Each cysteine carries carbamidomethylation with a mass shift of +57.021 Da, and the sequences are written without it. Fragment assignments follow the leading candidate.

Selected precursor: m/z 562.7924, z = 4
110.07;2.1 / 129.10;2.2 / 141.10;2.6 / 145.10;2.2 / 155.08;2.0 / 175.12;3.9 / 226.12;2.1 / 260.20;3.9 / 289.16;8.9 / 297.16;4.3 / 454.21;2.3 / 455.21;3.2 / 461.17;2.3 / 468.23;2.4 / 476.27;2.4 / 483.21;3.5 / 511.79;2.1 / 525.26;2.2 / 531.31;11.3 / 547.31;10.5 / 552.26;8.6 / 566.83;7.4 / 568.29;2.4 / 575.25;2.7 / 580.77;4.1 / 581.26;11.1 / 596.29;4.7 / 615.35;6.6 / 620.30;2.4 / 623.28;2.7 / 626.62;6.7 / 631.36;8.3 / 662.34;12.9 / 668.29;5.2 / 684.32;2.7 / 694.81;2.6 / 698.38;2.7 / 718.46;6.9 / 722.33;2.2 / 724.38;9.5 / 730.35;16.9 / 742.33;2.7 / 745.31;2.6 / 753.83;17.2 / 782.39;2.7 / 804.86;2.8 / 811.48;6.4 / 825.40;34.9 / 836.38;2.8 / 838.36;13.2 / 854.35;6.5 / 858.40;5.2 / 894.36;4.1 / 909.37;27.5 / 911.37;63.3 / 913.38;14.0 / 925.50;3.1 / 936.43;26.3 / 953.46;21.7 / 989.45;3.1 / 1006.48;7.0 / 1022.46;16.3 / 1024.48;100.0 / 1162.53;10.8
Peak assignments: y(1) +R = 175.12, y(9)++ = 531.31, y(10)++ +A = 566.83, y(11)++ +E = 631.36, y(13)++ +GE = 724.38, b(8) = 730.35, b(10) +AG = 858.40
Peptide candidates:
  RGVTGGSDAGEEAPQTPRPPLR: strong, 90%
Molecular formula: C93H154N32O33; Theoretical neutral mass: 2247.1356 Da; Cleavages seen: 7 of 21; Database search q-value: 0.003; From protein: Rhoptry protein ROP2A (BN1205_030050, B9QMZ2); Species: Toxoplasma gondii; Residues whose order the peaks leave open: R1-D8, P14-L21

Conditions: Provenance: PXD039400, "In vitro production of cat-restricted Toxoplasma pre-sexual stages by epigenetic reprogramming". The study's record names Homo sapiens and Toxoplasma gondii RH. The sample: strain: RH AP2XII-1 mAID / AP2XI-2 mAID; material: infected human foreskin fibroblast cells; genotype: AP2XII-1 and AP2XI-2 conditional double knockdown (auxin-inducible degron); treatment: indole-3-acetic acid (AP2 depletion); time: 48 h; medium: DMEM with 10% fetal bovine serum. The peptides result from digestion with trypsin. Recorded on Q Exactive HF.